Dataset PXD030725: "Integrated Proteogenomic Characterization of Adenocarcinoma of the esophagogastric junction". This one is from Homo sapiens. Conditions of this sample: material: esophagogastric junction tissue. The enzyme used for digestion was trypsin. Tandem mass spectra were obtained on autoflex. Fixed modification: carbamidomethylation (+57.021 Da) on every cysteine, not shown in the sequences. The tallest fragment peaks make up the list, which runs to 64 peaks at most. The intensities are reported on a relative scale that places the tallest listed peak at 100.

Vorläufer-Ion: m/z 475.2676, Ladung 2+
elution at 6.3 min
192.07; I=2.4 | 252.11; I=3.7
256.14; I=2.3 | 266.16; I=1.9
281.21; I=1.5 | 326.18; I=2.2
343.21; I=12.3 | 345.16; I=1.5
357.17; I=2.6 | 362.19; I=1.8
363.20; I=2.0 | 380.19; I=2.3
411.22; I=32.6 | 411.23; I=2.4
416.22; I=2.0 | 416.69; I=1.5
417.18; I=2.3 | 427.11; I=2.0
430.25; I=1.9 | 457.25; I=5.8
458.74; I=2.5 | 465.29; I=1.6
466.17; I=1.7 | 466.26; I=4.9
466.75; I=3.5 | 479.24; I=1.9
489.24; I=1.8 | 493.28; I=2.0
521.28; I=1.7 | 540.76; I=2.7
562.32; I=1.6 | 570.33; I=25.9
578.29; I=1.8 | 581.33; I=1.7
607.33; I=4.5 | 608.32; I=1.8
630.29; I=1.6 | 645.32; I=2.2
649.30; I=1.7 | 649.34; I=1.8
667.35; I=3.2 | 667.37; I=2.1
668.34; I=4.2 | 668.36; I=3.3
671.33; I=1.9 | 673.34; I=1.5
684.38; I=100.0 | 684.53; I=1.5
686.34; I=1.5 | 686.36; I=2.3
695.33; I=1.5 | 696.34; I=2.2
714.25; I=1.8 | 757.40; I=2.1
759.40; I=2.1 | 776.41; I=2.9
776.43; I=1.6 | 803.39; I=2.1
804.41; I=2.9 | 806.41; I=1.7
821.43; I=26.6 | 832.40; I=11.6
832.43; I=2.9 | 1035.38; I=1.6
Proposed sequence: KHNLNPAR [99%]
Mods: none; Precursor mass error: -4.9 ppm; Bonds covered: 5 of 7; Neutral mass: 948.521 Da
Assigned peaks:
192.07; I=2.4 [none] | 252.11; I=3.7 [none]
256.14; I=2.3 [none] | 266.16; I=1.9 [b2+]
281.21; I=1.5 [none] | 326.18; I=2.2 [y3-NH3+]
343.21; I=12.3 [y3+] | 345.16; I=1.5 [none]
357.17; I=2.6 [none] | 362.19; I=1.8 [b3-H2O+]
363.20; I=2.0 [none] | 380.19; I=2.3 [none]
411.22; I=32.6 [y7++] | 411.23; I=2.4 [none]
416.22; I=2.0 [none] | 416.69; I=1.5 [none]
417.18; I=2.3 [none] | 427.11; I=2.0 [none]
430.25; I=1.9 [none] | 457.25; I=5.8 [y4+]
458.74; I=2.5 [none] | 465.29; I=1.6 [none]
466.17; I=1.7 [none] | 466.26; I=4.9 [parent-H2O++]
466.75; I=3.5 [parent-NH3++] | 479.24; I=1.9 [none]
489.24; I=1.8 [none] | 493.28; I=2.0 [b4+]
521.28; I=1.7 [none] | 540.76; I=2.7 [none]
562.32; I=1.6 [none] | 570.33; I=25.9 [y5+]
578.29; I=1.8 [none] | 581.33; I=1.7 [none]
607.33; I=4.5 [b5+] | 608.32; I=1.8 [none]
630.29; I=1.6 [none] | 645.32; I=2.2 [none]
649.30; I=1.7 [none] | 649.34; I=1.8 [none]
667.35; I=3.2 [y6-NH3+] | 667.37; I=2.1 [none]
668.34; I=4.2 [none] | 668.36; I=3.3 [none]
671.33; I=1.9 [none] | 673.34; I=1.5 [none]
684.38; I=100.0 [y6+] | 684.53; I=1.5 [none]
686.34; I=1.5 [none] | 686.36; I=2.3 [b6-H2O+]
695.33; I=1.5 [none] | 696.34; I=2.2 [none]
714.25; I=1.8 [none] | 757.40; I=2.1 [b7-H2O+]
759.40; I=2.1 [none] | 776.41; I=2.9 [none]
776.43; I=1.6 [none] | 803.39; I=2.1 [none]
804.41; I=2.9 [y7-NH3+] | 806.41; I=1.7 [none]
821.43; I=26.6 [y7+] | 832.40; I=11.6 [none]
832.43; I=2.9 [none] | 1035.38; I=1.6 [none]